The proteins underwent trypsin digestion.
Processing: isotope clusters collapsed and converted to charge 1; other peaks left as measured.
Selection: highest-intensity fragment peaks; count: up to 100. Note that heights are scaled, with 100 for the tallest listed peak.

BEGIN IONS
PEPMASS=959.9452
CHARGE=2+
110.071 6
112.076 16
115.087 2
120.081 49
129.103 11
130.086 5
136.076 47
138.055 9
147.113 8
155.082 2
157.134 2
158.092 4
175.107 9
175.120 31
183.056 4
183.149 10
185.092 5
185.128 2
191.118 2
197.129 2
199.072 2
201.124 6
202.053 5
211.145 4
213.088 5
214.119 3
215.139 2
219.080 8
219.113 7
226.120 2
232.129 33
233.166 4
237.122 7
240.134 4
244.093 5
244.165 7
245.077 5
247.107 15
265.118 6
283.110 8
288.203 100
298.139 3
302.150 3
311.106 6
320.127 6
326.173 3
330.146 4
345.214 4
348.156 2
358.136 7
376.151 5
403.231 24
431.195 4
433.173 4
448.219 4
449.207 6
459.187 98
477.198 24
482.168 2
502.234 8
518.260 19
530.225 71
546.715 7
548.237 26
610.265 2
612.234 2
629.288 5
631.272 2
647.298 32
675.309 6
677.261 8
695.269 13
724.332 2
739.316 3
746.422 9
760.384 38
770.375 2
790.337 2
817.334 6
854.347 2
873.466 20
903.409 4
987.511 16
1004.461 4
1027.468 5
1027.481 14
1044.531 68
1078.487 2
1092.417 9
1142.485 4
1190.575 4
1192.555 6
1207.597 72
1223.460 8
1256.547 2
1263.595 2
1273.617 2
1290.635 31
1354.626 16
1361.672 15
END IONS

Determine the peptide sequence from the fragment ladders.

The precursor m/z of 959.9452 at charge 2+ translates to a neutral mass of 1917.876 Da.

Stepping through the y ions from the C-terminus, beginning from water plus a proton (19.018):
y1 175.120: +156.102 = R
y2 288.203: +113.083 = L/I
y3 403.231: +115.028 = D
y4 518.260: +115.029 = D
y5 647.298: +129.038 = E
y6 760.384: +113.086 = L/I
y7 873.466: +113.082 = L/I
y8 987.511: +114.045 = N
y9 1044.531: +57.020 = G
y10 1207.597: +163.066 = Y
y11 1354.626: +147.029 = M(+15.99)
From the last y ion up to MH+: 564.26 = a gap, not read here

Sequence with mass gaps: [564.26]M[Oxidation]YGNLLEDDLR. Read L as L or I.

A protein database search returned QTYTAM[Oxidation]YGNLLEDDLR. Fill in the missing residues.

Gap 564.26 -> QTYTA (564.254)
Its calculated mass is 1917.878 Da, and the precursor gives 1917.876.

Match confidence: very strong
Peaks accounted for: 288.203 = y2 | 1207.597 = y10 | 1044.531 = y9 | 136.076 = immonium Y | 760.384 = y6 | 647.298 = y5 | 1290.635 = y11-CH4SO | 175.120 = y1 | 548.237 = b5-NH3 | 403.231 = y3 | 477.198 = b4-NH3 | 873.466 = y7 | 518.260 = y4 | 1354.626 = y11 | 987.511 = y8 | 1361.672 = y12-CH4SO | 247.107 = internal TY-H2O | 695.269 = b6-NH3 | 219.080 = internal AM[Oxidation] | 283.110 = internal M[Oxidation]Y-CO | 237.122 = internal TY-CO | 320.127 = internal TAM[Oxidation] | 311.106 = internal M[Oxidation]Y | 265.118 = internal TY | 213.088 = b2-NH3 | 376.151 = b3-NH3 | 629.288 = y5-H2O | 245.077 = internal ED | 158.092 = y1-NH3 | 1142.485 = b10-NH3 | 1190.575 = y10-NH3 | 448.219 = internal YGNL | 482.168 = internal M[Oxidation]YGN